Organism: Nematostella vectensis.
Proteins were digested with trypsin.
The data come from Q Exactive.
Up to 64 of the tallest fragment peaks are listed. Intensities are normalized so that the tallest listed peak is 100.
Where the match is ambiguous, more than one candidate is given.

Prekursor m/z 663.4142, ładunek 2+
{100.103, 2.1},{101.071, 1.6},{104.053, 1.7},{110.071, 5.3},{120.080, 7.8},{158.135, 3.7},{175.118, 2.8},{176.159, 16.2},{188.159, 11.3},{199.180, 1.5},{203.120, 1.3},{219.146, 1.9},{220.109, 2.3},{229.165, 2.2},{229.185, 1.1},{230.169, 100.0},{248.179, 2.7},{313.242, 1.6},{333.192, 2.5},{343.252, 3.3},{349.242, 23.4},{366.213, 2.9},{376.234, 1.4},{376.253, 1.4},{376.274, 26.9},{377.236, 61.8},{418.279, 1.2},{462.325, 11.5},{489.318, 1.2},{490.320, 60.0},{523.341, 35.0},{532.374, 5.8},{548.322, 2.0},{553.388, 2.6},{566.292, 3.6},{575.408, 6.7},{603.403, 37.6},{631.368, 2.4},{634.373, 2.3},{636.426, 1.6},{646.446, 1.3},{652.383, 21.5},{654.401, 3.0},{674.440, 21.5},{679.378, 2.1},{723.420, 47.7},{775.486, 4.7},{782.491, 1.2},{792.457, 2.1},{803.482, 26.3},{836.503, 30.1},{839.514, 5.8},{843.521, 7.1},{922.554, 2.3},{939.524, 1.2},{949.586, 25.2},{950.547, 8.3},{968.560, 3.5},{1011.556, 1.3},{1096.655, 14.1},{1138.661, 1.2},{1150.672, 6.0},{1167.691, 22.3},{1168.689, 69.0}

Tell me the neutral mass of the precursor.
The m/z less the proton mass (1.00728), all multiplied by 2, is 1324.814 Da.

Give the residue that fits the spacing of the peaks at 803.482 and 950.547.
Difference 147.065, in line with phenylalanine (F) (residue mass 147.068).

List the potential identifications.
[TMT6plex]-FLIAEFK[TMT6plex]
Conf.: 99%

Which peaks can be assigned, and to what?
376.274 -> y1, 523.341 -> y2, 652.383 -> y3, 723.420 -> y4, 836.503 -> y5, 949.586 -> y6, 377.236 -> b1, 490.320 -> b2, 603.403 -> b3, 674.440 -> b4, 803.482 -> b5, 950.547 -> b6, 634.373 -> y3-H2O, 349.242 -> a1, 462.325 -> a2, 575.408 -> a3, 646.446 -> a4, 775.486 -> a5, 922.554 -> a6, 654.401 -> prec-H2O++, 120.080 -> imm. F, 230.169 -> intact tag

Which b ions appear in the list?
b1, b2, b3, b4, b5 and b6.

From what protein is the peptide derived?
Stress-70 protein, mitochondrial (NEMVEDRAFT_v1g86017, A7RLN7), residues 244 to 250.